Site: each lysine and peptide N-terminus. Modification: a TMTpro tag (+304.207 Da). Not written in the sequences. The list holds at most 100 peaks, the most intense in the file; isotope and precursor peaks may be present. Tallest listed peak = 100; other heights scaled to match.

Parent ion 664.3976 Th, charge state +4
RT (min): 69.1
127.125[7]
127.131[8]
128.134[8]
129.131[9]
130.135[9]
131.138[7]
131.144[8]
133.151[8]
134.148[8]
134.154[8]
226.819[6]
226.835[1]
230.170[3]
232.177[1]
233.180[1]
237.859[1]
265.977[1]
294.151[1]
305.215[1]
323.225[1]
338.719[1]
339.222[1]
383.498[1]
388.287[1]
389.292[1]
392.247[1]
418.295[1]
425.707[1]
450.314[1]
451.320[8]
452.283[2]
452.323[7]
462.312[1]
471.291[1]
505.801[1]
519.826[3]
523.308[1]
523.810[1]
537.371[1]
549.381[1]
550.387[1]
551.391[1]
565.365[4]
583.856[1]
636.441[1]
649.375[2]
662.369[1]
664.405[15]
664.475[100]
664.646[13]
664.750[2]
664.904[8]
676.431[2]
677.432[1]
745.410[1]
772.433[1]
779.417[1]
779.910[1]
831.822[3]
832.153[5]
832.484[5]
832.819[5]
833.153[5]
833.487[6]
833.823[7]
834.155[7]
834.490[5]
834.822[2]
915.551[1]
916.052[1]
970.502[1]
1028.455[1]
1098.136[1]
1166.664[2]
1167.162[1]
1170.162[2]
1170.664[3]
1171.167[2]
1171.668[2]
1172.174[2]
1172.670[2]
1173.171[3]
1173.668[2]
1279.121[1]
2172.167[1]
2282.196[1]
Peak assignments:
| m/z | ion |
|---|---|
| 451.320 | y1 |
| 549.381 | y4^2 |
| 392.247 | b1 |
| 462.312 | b3^2 |
| 519.826 | b4^2 |
| 583.856 | b5^2 |
| 649.375 | b6^2 |
| 779.417 | b8^2 |
| 305.215 | whole tag |
| 127.125 | reporter |
| 127.131 | reporter |
| 128.134 | reporter |
| 129.131 | reporter |
| 130.135 | reporter |
| 131.138 | reporter |
| 131.144 | reporter |
| 133.151 | reporter |
| 134.148 | reporter |
| 134.154 | reporter |
Peptide: SVKDQMMETLKK (99%)
Modified residues: only the fixed ones
Molecular formula: C92[13C]28H208N20[15N]8O32S2
Precursor error: -1.5 ppm
Cleavages seen: 7 of 11
Protein: Putative phosphate regulon protein (Bd2761, Q6MJL4)
Residues: 281-292
Stretches of unproven order: V2-K3, M7-E8, T9-K11

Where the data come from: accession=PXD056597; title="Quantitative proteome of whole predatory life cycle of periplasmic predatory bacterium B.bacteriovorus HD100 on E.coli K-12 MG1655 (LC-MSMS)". The sample originates from Bdellovibrio bacteriovorus HD100. Conditions of this sample: strain: HD100 and K-12 MG1655; material: cell pellet; genotype: wild type; medium: Ca/HEPES buffer. The peptides come from proteins digested with trypsin. The experiment used Orbitrap Fusion Lumos as its mass spectrometer.